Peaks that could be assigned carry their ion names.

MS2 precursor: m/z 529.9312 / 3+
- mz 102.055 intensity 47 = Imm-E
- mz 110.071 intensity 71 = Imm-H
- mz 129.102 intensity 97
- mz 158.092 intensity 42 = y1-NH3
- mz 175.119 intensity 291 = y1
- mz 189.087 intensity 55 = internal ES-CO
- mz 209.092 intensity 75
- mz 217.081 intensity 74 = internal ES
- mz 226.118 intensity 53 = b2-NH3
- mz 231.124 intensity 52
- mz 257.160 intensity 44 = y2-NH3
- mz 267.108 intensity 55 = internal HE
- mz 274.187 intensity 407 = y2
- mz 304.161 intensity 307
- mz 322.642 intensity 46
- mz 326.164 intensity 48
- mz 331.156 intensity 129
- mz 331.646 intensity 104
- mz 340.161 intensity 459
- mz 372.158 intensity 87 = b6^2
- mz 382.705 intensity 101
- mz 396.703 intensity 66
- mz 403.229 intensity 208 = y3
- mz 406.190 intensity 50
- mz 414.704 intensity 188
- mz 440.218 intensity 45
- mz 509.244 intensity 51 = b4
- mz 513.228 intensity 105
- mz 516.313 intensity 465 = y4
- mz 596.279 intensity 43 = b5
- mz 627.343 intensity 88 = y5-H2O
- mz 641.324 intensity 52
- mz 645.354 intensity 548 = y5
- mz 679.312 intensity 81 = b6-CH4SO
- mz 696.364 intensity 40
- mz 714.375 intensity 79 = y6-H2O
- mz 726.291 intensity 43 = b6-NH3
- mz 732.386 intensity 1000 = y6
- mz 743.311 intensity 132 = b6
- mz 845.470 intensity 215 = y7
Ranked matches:
  NKHESM(ox)ISELEVR (confidence 0.99)
Modifications: oxidation on M6 | Monoisotopic mass: 1586.7723 Da | Precursor error: -0.3 ppm | Bonds covered: 9 of 12 | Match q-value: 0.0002 | Protein match: Myosin-11 (MYH11, P35749) | Position in protein: 1030-1042 | Species: Homo sapiens | Observed mass: 1586.772 Da | Residues the ladder does not order: N1-E4

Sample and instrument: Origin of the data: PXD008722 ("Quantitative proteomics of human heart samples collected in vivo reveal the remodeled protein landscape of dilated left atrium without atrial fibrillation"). Biological source: Homo sapiens. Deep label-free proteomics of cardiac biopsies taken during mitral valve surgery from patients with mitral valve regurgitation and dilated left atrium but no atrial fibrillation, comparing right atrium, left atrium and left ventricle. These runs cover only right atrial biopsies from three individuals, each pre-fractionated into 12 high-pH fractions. Recorded for this sample: material: right atrium biopsy; clinical group: mitral valve regurgitation; fraction: 12. The digest was prepared with trypsin. Tandem mass spectra were obtained on Q Exactive by means of HCD fragmentation.